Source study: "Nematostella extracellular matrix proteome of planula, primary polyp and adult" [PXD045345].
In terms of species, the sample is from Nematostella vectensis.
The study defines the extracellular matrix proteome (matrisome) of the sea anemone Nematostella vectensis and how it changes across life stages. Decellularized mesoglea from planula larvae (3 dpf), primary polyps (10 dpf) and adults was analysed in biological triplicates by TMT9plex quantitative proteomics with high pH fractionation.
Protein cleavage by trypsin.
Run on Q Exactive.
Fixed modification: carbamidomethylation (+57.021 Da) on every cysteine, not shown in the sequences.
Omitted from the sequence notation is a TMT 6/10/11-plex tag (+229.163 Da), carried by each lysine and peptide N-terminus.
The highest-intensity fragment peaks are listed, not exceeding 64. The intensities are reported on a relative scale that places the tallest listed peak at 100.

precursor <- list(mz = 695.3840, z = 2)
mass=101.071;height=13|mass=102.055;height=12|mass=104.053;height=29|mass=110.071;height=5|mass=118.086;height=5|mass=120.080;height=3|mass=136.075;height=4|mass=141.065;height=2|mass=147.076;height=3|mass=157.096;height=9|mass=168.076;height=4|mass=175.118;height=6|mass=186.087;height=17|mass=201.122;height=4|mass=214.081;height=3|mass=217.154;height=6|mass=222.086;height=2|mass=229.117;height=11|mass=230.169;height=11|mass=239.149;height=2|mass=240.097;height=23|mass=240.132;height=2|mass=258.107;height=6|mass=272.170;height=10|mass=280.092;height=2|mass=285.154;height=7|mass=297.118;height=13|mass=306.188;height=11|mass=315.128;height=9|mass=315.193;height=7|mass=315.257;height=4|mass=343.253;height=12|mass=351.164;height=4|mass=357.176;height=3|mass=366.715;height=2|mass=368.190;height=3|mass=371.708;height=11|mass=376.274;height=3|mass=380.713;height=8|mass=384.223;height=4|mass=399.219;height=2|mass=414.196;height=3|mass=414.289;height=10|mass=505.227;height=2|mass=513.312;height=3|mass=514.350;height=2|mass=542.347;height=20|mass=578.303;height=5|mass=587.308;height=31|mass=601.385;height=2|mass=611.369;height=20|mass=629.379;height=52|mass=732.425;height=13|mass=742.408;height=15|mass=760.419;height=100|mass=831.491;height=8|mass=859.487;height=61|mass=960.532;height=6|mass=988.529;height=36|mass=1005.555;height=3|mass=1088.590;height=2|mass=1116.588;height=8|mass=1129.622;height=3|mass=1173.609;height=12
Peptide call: IAQSMVEQGVV
Confidence: very high, 99%
Chemical formula: C57[13C]4H105N14[15N]O19S
Matched intensity: 79%
Bond coverage: 10 of 10
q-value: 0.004
Protein match: Glutamate dehydrogenase (NEMVEDRAFT_v1g227888, A7RFX2)
Location: 445-455
Taxon: Nematostella vectensis
Annotated peaks:
118.086	y1+ +V
217.154	y2+ +V
343.253	b1+ +I
414.289	b2+ +A
542.347	b3+ +Q
629.379	b4+ +S
760.419	b5+ +M
859.487	b6+ +V
988.529	b7+ +E
1116.588	b8+ +Q
1173.609	b9+ +G
384.223	y4-H2O+
611.369	b4-H2O+
742.408	b5-H2O+
315.257	a1+
514.350	a3+
601.385	a4+
732.425	a5+
831.491	a6+
960.532	a7+
1088.590	a8+
157.096	internal-GV
186.087	internal-QG
201.122	internal-VE-CO
229.117	internal-VE
240.097	internal-EQ-H2O
258.107	internal-EQ
285.154	internal-QGV
297.118	internal-EQG-H2O
315.128	internal-EQG
357.176	internal-VEQ
414.196	internal-VEQG
101.071	immonium Q
102.055	immonium E
104.053	immonium M
230.169	cleaved tag